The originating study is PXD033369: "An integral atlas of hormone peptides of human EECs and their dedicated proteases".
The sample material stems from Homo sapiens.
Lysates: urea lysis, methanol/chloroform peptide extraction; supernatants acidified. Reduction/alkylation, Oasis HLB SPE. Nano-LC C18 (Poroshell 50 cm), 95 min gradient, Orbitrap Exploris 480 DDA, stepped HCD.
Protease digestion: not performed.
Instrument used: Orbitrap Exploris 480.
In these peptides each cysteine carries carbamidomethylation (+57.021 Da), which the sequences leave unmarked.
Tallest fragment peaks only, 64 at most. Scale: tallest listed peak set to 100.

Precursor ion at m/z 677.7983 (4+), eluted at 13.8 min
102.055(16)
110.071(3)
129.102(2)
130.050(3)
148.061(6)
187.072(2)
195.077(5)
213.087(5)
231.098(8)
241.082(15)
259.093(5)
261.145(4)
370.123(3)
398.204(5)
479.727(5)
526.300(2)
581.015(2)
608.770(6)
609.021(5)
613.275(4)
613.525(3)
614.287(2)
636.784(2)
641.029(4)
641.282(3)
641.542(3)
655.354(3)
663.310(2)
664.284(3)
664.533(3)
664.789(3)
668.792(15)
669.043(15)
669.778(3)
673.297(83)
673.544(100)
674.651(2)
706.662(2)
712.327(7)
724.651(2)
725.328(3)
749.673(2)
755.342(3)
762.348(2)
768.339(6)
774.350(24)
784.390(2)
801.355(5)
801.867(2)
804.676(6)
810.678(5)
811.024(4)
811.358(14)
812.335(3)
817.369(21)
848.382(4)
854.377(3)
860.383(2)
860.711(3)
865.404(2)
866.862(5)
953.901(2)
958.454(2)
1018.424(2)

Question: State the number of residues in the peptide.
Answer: 23 residues in total.

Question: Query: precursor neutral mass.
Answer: Subtract 1.00728 from the m/z and multiply the result by 4: 2707.164 Da.

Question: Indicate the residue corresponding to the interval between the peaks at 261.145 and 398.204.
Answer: Subtraction gives 137.059, which matches the residue mass of histidine (H) (137.059).

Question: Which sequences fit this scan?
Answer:
  EEEGENYQKGERGEDSSEEKHLE: near certain, 99%

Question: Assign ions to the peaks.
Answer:
673.544: precursor-NH3^4+
673.297: precursor-H2O^4+
774.350: y(20)^3+
817.369: y(21)^3+
102.055: a(1)
241.082: b(2)-H2O
231.098: a(2)
712.327: y(18)^3+
148.061: y(1)
259.093: b(2)
479.727: y(8)^2+
801.355: y(14)^2+
866.862: b(15)-H2O^2+
398.204: y(3)
613.275: y(21)^4+
261.145: y(2)
854.377: b(22)^3+
860.711: y(22)^3+ M+1
110.071: immonium H
755.342: y(19)^3+
613.525: y(21)^4+ M+1
130.050: y(1)-H2O
370.123: b(3)-H2O
725.328: b(12)^2+
655.354: y(5)
581.015: y(20)^4+
526.300: y(4)
953.901: b(17)-H2O^2+
865.404: y(15)^2+
187.072: internal EG
784.390: y(6)
860.383: y(22)^3+
1018.424: b(18)-H2O^2+
958.454: y(8)